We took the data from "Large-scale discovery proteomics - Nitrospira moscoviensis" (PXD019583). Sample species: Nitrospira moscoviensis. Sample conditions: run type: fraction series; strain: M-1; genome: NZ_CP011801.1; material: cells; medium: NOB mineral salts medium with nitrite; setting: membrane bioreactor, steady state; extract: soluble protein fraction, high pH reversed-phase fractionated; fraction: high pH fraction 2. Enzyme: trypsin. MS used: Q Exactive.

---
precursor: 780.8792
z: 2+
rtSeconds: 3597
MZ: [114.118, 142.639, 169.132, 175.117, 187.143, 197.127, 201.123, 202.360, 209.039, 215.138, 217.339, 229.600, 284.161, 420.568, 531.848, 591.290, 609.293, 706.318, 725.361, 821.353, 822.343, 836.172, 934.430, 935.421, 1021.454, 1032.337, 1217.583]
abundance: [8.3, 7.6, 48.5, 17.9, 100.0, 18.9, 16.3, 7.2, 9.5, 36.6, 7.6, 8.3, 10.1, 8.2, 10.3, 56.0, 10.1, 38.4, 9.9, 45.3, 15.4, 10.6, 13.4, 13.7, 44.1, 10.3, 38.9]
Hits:
  TIEPVSIDN[Deamidated]GVMER (firm)
Molecular formula: C65H109N17O25S | Precursor mass error: -4.0 ppm | Backbone bonds with an ion: 8 of 13
Peak identities:
| m/z | ion |
|---|---|
| 175.117 | y(1) |
| 187.143 | a(2) |
| 197.127 | b(2)-H2O |
| 201.123 | internal SI |
| 215.138 | b(2) |
| 284.161 | internal PVS |
| 591.290 | y(5) |
| 609.293 | y(11)²⁺ |
| 706.318 | y(6) |
| 821.353 | y(7) |
| 934.430 | y(8) |
| 1021.454 | y(9) |
| 1217.583 | y(11) |